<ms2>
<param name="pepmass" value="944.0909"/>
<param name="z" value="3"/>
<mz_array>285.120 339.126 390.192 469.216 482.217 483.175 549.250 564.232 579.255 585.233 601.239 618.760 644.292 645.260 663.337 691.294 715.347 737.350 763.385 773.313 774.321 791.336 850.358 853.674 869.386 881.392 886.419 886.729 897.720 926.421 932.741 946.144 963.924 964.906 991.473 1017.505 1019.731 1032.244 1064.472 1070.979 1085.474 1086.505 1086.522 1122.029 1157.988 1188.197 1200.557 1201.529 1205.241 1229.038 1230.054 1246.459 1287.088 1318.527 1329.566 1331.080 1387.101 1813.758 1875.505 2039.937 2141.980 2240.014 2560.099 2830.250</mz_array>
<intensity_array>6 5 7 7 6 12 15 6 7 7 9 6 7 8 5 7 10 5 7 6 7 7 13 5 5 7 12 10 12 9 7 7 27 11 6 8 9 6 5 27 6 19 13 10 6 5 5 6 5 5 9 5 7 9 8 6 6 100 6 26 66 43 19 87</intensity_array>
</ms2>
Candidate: ATSNGC[Carbamidomethyl]VTIIGGGDTATC[Carbamidomethyl]C[Carbamidomethyl]AKWGTEDK
ID confidence: fairly confident, 90%
Modified residues: carbamidomethylation on C6, carbamidomethylation on C18 and carbamidomethylation on C19
Chemical formula: C114H184N34O44S3
Calculated monoisotopic mass: 2829.2368 Da
Precursor mass error: +5.0 ppm
Bonds covered: 10 of 26
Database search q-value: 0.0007
Source protein: Phosphoglycerate kinase 2 (Pgk2, P09041)
Residues: 362-388
Neutral mass: 2829.251 Da
Order not fixed by the main ion series: A1-T2, S3-N4, G13-W22, G23-K27
Annotation:
mz,ion
549.250,y5
618.760,y10-H2O(2+)
773.313,b8-H2O
774.321,b8-NH3
791.336,b8
850.358,y15(2+)
886.419,b9-H2O
886.729,y25(3+)
963.924,y18(2+)
1017.505,b10
1070.979,y20(2+)
1200.557,y22(2+)
1229.038,y23(2+)
1329.566,y25(2+)
1813.758,y17
2039.937,y19
2240.014,y21
2830.250,precursor

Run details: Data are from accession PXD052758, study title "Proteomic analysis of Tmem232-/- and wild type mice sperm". The material is from Mus musculus. Recorded for this sample: material: sperm from caudal epididymis; time: 8 weeks old; multiplexed genotypes: Tmem232 knockout and wild type. The enzyme used for digestion was trypsin. The instrument was timsTOF Pro. Multiply charged fragments may be listed at their singly charged m/z, since the data were charge-deconvoluted.